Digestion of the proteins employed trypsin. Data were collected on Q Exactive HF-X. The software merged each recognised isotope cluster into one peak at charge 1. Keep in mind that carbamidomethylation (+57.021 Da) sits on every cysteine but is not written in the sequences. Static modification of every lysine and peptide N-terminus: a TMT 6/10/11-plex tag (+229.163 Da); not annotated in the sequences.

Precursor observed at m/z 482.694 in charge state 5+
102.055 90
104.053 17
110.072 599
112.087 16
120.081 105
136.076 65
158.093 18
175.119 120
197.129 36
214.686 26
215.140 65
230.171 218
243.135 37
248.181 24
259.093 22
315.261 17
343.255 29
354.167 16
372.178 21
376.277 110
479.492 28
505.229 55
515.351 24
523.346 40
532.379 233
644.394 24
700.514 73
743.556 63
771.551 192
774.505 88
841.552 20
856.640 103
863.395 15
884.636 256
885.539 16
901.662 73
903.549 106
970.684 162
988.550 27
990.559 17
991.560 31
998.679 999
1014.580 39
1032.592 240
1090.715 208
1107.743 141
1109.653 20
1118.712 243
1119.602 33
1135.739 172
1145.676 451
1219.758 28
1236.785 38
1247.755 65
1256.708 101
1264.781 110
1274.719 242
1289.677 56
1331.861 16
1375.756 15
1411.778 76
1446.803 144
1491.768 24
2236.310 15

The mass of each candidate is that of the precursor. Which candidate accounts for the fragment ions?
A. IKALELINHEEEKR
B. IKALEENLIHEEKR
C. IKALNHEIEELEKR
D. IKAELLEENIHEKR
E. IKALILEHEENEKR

Choice C (IKALNHEIEELEKR).

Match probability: 99%
Ions assigned: {"imm E": 102.055, "imm H": 110.072, "imm R-NH3": 112.087, "y(1)-NH3": 158.093, "y(1)": 175.119, "internal-EI-CO": 215.140, "whole tag": 230.171, "internal-EI": 243.135, "internal-EE": 259.093, "a(1)": 315.261, "b(1)": 343.255, "internal-EIE-H2O": 354.167, "internal-EIE": 372.178, "y(2)-NH3": 515.351, "y(2)": 532.379, "y(3)-NH3": 644.394, "b(2)": 700.514, "a(3)": 743.556, "b(3)": 771.551, "y(4)": 774.505, "a(4)": 856.640, "b(4)": 884.636, "y(5)-H2O": 885.539, "y(5)": 903.549, "a(5)": 970.684, "b(5)": 998.679, "y(6)-H2O": 1014.580, "y(6)": 1032.592, "a(6)": 1107.743, "b(13)-NH3 2+": 1109.653, "b(6)-NH3": 1118.712, "b(6)": 1135.739, "y(7)": 1145.676, "a(7)": 1236.785, "b(7)-NH3": 1247.755, "y(8)-H2O": 1256.708, "b(7)": 1264.781, "y(8)": 1274.719, "y(9)": 1411.778}